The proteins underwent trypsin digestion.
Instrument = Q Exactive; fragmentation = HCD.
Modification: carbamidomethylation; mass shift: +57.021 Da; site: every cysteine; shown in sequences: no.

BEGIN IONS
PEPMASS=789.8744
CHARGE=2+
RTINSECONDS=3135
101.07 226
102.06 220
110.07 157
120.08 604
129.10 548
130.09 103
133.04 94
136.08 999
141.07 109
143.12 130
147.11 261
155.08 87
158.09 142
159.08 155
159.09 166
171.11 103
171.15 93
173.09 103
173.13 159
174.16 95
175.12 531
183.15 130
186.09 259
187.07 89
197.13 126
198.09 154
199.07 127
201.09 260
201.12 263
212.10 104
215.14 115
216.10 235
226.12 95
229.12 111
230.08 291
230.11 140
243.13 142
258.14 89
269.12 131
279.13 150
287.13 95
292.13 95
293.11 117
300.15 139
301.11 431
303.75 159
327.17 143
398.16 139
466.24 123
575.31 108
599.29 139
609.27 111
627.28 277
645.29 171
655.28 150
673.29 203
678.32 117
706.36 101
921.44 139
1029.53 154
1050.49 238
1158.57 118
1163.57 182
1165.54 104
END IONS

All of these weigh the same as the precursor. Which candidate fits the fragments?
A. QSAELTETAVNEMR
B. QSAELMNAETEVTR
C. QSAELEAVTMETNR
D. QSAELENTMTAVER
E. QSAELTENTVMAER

The answer is QSAELENTMTAVER, option D. The b and y ion matches total 5 for A, 5 for B, 6 for C, 8 for D and 6 for E.

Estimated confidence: confident
Matched peaks: 101.07: a(1); 102.06: E immonium; 158.09: y(1)-NH3; 175.12: y(1); 198.09: b(2)-H2O; 199.07: b(2)-NH3; 216.10: b(2); 269.12: b(3)-H2O; 287.13: b(3); 300.15: int. AVE; 398.16: b(4)-H2O; 575.31: y(5); 706.36: y(6); 921.44: y(8); 1050.49: y(9); 1163.57: y(10)